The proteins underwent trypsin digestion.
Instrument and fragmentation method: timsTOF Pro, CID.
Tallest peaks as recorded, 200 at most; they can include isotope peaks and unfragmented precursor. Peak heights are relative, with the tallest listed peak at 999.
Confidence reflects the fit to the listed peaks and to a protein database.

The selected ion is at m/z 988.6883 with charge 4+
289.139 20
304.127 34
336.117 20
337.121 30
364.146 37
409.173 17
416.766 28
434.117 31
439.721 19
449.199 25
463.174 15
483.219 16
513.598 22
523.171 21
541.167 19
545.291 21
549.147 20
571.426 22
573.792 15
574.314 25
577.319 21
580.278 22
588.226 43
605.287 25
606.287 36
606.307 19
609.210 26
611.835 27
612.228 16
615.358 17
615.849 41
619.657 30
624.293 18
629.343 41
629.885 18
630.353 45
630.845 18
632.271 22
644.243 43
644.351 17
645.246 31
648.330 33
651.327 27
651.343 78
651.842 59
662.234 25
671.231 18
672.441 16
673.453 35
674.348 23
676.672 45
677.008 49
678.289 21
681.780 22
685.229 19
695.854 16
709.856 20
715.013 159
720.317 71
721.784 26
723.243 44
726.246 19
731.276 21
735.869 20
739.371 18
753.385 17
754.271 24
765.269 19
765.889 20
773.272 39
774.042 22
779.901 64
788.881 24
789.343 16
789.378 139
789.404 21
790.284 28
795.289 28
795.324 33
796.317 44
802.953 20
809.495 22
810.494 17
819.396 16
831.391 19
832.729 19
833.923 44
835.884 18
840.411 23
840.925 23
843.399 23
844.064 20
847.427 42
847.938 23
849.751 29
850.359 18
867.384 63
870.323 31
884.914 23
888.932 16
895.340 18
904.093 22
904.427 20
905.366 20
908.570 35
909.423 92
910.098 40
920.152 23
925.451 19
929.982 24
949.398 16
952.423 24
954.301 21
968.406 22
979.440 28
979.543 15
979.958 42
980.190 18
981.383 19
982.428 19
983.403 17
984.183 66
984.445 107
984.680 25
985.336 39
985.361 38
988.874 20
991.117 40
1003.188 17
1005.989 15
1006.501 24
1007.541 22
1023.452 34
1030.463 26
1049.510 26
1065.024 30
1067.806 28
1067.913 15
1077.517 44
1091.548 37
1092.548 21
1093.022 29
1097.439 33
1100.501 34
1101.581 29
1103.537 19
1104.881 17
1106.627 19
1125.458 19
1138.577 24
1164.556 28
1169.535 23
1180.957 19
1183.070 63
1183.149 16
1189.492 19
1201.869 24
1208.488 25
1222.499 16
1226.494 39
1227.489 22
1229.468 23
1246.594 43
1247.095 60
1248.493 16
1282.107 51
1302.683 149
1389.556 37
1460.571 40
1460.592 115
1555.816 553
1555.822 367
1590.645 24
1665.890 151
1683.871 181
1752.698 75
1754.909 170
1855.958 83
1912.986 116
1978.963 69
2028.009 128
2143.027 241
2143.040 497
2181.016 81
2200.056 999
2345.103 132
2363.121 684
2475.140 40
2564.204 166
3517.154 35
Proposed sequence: YGLDGVDFDDEYAEYGN(+0.98)N(+0.98)GTAQPNDSSFVHLVTALR (95%)
Modifications: deamidation on N17 and deamidation on N18
Measured neutral mass: 3950.724 Da
Fragment annotation:
mz,ion
336.117,internal YGN(+0.98)
364.146,internal EYA
449.199,b4
605.287,b6
615.358,y11^2+
672.441,y6
676.672,y19^3+
677.008,y19^3+ iso1
715.013,y20^3+
720.317,b7
809.495,y7
810.494,y7 iso1
831.391,y23^3+
833.923,y15-NH3^2+
867.384,b8
908.570,y8
909.423,y25^3+
952.423,y26^3+
982.428,b9
984.183,prec-H2O^4+
984.445,prec-NH3^4+
1005.989,y19-NH3^2+
1097.439,b10
1208.488,b11-H2O
1226.494,b11
1227.489,b11 iso1
1246.594,y23^2+
1247.095,y23^2+ iso1
1282.107,y24^2+
1389.556,b12
1460.592,b13
1555.822,y14
1665.890,y15-H2O
1683.871,y15
1752.698,b15
1754.909,y16
1855.958,y17
1912.986,y18
2028.009,y19
2143.040,y20
2200.056,y21
2345.103,y22-H2O
2363.121,y22
2475.140,y23-NH3